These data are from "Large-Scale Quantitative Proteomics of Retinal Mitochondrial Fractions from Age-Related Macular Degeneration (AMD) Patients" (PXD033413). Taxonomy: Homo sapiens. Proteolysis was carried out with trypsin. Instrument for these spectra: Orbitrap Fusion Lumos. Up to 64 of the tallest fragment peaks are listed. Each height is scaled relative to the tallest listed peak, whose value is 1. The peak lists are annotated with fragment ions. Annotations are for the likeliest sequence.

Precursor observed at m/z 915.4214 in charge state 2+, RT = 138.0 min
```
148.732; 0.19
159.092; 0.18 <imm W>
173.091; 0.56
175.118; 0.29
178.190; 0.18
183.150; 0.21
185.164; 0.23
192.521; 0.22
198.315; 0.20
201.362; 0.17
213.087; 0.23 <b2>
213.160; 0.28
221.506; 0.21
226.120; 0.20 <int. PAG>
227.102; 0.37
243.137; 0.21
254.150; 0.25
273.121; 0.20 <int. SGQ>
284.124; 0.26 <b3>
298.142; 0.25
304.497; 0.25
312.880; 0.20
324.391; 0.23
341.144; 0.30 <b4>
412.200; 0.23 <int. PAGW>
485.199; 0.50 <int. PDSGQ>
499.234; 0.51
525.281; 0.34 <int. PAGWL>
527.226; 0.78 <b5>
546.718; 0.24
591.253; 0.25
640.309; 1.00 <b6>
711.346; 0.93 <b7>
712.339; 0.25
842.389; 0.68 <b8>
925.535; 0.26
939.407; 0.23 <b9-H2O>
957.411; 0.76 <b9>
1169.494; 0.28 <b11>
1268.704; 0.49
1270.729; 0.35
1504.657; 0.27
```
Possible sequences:
#1 DPAGWLAMDPDSGQVTAV	very high, 99%
Calculated mass: 1828.8302 Da | Mass error: -1.0 ppm | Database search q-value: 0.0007 | Source protein: Cadherin-3 (CDH3, P22223) | Protein positions: 481-498 | Organism: Homo sapiens | Precursor neutral mass: 1828.828 Da | Specificity: one end was not made by the enzyme | Residues the ladder does not order: D1-P2, P10-D11, S12-V18